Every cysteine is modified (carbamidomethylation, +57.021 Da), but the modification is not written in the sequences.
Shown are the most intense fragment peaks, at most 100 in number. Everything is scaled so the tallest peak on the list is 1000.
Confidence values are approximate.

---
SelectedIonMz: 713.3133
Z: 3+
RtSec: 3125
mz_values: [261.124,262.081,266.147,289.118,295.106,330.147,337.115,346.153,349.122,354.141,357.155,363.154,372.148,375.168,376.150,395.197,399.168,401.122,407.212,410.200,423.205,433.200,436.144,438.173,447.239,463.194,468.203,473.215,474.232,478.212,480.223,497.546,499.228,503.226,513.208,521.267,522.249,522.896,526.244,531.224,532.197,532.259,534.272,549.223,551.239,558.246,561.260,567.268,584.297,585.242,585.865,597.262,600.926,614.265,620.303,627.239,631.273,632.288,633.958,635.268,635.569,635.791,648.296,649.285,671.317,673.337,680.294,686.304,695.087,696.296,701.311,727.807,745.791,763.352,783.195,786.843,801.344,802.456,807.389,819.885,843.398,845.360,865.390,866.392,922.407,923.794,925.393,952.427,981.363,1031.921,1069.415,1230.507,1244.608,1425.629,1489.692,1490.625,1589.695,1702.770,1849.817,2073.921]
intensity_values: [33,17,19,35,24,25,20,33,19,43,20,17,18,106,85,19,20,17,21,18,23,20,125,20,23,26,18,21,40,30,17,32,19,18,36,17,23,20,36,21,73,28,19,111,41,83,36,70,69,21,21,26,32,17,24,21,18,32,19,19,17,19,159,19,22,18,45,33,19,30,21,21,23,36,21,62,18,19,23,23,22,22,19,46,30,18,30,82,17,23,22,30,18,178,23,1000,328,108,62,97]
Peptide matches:
- SSNM[Oxidation]LVPYDYSSVM[Oxidation]HYGR - 99%
Mass error: -3.0 ppm
Matched intensity: 59%
Bond coverage: 10 of 17
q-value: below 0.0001
Precursor neutral mass: 2136.918 Da
Ions assigned:
y12: 1490.63
y13: 1589.70
b6: 648.30
b4: 436.14
b5: 549.22
y14: 1702.77
internal NM[Oxidation]L: 375.17
internal PYD: 376.15
y9(2+): 558.25
y8: 952.43
b5-NH3: 532.20
b6-CH4SO: 584.30
y15: 1849.82
y13-NH3(2+): 786.84
internal NM[Oxidation]LV: 474.23
y9-CH4SO(2+): 526.24
internal M[Oxidation]L: 261.12
y10: 1230.51
y15(2+): 925.39
y4: 532.26
a6: 620.30
b5-H2O: 531.22
y7(2+): 433.20
y3: 395.20
y7: 865.39
b4-CH4SO: 372.15
y8-NH3(2+): 468.20
b6-NH3: 631.27
internal NM[Oxidation]: 262.08

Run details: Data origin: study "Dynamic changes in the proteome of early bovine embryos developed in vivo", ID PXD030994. This sample is of Bos taurus origin. Protein digestion was performed with trypsin. Run on timsTOF Pro.